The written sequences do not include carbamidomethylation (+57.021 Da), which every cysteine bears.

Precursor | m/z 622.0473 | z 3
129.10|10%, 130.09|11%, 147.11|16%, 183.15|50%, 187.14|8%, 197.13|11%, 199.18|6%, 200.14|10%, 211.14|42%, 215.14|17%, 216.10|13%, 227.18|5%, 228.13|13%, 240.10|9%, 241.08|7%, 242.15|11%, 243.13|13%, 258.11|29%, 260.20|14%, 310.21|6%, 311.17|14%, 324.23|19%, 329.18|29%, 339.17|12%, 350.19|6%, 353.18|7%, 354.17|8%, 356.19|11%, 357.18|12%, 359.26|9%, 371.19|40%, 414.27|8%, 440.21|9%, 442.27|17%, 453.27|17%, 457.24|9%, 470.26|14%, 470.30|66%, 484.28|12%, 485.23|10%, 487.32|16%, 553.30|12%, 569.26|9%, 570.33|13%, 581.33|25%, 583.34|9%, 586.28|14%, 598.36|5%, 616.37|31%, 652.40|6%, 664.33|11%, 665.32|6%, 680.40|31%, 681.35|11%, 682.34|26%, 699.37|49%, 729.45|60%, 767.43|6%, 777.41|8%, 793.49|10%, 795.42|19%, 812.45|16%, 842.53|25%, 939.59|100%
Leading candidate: no reliable match

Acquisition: Proteolysis was carried out with trypsin. Fragment spectra were generated by HCD and measured on Q Exactive.